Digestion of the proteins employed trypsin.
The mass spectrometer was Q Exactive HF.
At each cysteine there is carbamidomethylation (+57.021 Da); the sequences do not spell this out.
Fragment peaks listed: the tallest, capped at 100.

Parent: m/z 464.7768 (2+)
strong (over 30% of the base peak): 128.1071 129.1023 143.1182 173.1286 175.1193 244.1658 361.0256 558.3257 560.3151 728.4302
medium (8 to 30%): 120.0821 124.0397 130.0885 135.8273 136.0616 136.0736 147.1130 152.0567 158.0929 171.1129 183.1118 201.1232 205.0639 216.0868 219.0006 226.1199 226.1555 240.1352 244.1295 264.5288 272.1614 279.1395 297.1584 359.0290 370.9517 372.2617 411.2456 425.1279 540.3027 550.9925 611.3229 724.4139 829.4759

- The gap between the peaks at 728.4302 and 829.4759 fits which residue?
  With a residue mass of 101.0477, threonine (T) matches the gap of 101.0457.

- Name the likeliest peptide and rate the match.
  VTGLADKPK
How sure: near certain

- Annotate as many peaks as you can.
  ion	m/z
y1-H2O	129.10
a2	173.13
y2	244.17
y5	558.33
y7	728.43
y1	147.11
int. TGL	272.16
y8	829.48
y3	372.26
y2-H2O	226.16
b2	201.12
b3-H2O	240.14
b2-H2O	183.11
y1-NH3	130.09

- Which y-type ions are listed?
  y1, y2, y3, y5, y7 and y8.

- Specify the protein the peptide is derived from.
  Exported protein (PMI3391, B4F292, Proteus mirabilis), residues 1134 to 1142.